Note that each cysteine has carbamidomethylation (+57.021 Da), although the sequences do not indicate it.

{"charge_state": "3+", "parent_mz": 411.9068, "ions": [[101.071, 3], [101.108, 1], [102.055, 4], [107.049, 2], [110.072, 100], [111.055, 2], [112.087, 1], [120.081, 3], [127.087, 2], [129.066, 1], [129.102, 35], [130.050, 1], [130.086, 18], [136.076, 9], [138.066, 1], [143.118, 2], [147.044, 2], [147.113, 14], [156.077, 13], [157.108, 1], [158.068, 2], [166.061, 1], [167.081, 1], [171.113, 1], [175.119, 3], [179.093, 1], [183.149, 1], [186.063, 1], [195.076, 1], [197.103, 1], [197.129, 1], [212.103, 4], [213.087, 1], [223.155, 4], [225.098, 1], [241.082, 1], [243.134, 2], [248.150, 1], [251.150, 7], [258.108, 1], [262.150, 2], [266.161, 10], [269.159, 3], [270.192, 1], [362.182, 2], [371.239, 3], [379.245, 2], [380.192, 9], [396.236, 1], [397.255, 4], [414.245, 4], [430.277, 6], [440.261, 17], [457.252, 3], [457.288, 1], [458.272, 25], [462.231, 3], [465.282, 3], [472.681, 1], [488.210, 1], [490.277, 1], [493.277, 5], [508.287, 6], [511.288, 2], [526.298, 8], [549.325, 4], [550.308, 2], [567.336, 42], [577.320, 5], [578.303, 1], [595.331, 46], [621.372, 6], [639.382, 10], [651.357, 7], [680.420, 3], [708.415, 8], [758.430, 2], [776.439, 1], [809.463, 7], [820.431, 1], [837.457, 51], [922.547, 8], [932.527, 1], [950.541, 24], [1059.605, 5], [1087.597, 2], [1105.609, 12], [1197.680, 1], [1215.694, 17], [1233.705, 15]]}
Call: RLTSHLELHK, secure, 99%
Formula: C54H92N18O15
Theoretical neutral mass: 1232.6990 Da
Precursor mass error: -0.3 ppm
Explained intensity: 80%
Backbone bonds with an ion: 8 of 9
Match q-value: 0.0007
Protein: Small ribosomal subunit protein uS15c (rps15, Q3C1P7)
Position in protein: 32-41
Order not shown by the fragments: R1-L2
Fragment ions:
101.108: K immonium
102.055: E immonium
110.072: H immonium
112.087: R-NH3 immonium
127.087: b2-NH3++
129.102: y1-H2O
130.086: y1-NH3
147.113: y1
197.103: int. SH-CO
223.155: int. HL-CO
225.098: int. SH
243.134: int. LE
251.150: int. HL
266.161: y2-H2O
270.192: b2
362.182: int. HLE-H2O
371.239: b3
379.245: y3-H2O
380.192: int. HLE
397.255: y3
430.277: a4
440.261: b4-H2O
458.272: b4
493.277: int. HLEL
508.287: y4-H2O
526.298: y4
567.336: a5
577.320: b5-H2O
578.303: b5-NH3
595.331: b5
621.372: y5-H2O
639.382: y5
680.420: a6
708.415: b6
758.430: y6-H2O
776.439: y6
809.463: a7
820.431: b7-NH3
837.457: b7
922.547: a8
932.527: b8-H2O
950.541: b8
1059.605: a9
1087.597: b9
1233.705: prec

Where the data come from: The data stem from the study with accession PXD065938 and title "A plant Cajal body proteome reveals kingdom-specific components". Sampled organism(s): Nicotiana benthamiana. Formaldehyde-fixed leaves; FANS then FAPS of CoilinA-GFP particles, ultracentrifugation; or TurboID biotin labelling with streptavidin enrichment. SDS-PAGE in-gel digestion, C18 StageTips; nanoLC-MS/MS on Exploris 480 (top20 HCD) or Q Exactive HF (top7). Recorded for this sample: material: leaf; extract: streptavidin-enriched biotinylated proteins; treatment: biotin labelling; method: Q Exactive HF, top7; pooled peak list. The proteins had been digested by trypsin. Peaks come from MaxQuant's processed lists, in which most multiply charged fragments are given as 1+.